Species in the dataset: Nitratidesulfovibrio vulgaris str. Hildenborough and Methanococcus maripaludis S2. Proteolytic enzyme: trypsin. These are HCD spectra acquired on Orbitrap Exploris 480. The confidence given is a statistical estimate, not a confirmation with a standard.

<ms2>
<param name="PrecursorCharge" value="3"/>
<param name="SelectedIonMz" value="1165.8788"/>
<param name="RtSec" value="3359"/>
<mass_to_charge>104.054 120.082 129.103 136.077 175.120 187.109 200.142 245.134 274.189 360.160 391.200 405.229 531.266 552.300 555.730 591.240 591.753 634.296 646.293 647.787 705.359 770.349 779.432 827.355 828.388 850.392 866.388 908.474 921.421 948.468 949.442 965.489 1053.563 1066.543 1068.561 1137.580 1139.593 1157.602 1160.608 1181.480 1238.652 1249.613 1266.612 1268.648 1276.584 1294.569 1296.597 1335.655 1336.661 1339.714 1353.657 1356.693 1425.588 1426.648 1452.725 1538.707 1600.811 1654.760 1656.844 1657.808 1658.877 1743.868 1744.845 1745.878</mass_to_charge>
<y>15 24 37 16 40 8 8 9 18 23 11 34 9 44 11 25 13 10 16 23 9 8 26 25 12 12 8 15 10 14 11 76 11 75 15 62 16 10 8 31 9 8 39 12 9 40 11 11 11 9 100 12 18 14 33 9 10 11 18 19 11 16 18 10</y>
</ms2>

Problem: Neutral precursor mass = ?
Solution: Evaluating 3 × (m/z − 1.00728) gives 3494.615 Da.

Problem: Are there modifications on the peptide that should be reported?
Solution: No, none.

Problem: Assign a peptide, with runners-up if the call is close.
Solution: MEAKADGYDEALMLDVSGFVSEATGENIFMVR, 99%

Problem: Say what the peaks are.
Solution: [(1353.66, "y(12)"), (965.49, "y(8)"), (1066.54, "y(9)"), (1137.58, "y(10)"), (552.30, "y(4)"), (1294.57, "b(12)"), (175.12, "y(1)"), (1266.61, "y(11)"), (405.23, "y(3)"), (1452.73, "y(13)"), (1181.48, "b(11)"), (779.43, "y(6)"), (827.36, "b(15)++"), (591.24, "b(11)++"), (120.08, "imm F"), (647.79, "b(12)++"), (360.16, "internal MLD"), (274.19, "y(2)"), (1425.59, "b(13)"), (1656.84, "y(15)"), (646.29, "b(6)"), (1743.87, "y(16)"), (136.08, "imm Y"), (908.47, "y(7)"), (104.05, "imm M"), (948.47, "y(8)-NH3"), (391.20, "internal VSGF"), (1336.66, "y(12)-H2O isotope"), (555.73, "b(10)++"), (1335.66, "y(12)-H2O"), (245.13, "internal LM"), (1538.71, "b(14)"), (531.27, "b(5)"), (1276.58, "b(12)-H2O"), (866.39, "b(8)"), (187.11, "internal VS"), (200.14, "internal AK"), (1249.61, "y(11)-NH3")]

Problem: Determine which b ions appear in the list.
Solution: b5, b6, b8, b10, b11, b12, b13, b14 and b15.

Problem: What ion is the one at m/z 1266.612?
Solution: The peak at m/z 1266.612 is the ion y(11), which here means the last 11 residues (EATGENIFMVR), charge 1+.